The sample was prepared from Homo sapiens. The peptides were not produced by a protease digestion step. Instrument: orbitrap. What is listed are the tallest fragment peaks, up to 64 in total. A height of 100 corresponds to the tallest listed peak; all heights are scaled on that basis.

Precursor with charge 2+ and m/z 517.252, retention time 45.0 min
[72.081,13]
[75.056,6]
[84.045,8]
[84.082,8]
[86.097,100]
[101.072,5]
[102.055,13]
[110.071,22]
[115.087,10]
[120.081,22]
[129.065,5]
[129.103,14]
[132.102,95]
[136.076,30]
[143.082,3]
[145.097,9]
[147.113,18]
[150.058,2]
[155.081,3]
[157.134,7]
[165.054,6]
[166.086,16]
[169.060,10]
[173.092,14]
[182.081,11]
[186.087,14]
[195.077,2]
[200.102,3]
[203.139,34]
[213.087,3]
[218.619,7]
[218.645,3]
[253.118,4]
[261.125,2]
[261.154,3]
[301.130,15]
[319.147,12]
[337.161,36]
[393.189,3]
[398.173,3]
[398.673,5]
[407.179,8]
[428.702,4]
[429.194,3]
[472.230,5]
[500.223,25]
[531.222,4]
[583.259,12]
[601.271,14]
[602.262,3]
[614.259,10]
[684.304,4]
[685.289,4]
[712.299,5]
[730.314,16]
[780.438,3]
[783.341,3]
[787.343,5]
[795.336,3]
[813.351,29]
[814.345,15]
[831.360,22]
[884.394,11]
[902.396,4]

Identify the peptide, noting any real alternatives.
* AQHYTETAL [confident, 99%]

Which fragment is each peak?
y1 132.102 | y2 203.139 | b2 200.102 | b3 337.161 | b4 500.223 | b5 601.271 | b6 730.314 | b7 831.360 | b8 902.396 | b3-18 319.147 | b5-18 583.259 | b6-18 712.299 | b7-18 813.351 | b7-18^2+ 407.179 | b8-18 884.394 | a4 472.230 | internal TA-28 145.097 | internal TA-18 155.081 | internal TA 173.092 | internal HY 301.130 | internal HYTE 531.222 | imm(E-18) 84.045 | imm(L/I) 86.097 | imm(Q) 101.072 | imm(E) 102.055 | imm(H) 110.071 | imm(Y) 136.076

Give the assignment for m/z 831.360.
m/z: 831.360 | Ion: b7 | Description: the first 7 residues (AQHYTET), charge 1+

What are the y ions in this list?
y1 and y2.

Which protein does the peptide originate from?
SRSF protein kinase 2 (SRPK2, P78362), residues 115 to 123.

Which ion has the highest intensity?
The ion imm(L/I) gives the peak at m/z 86.097; it corresponds to the immonium ion of leucine or isoleucine.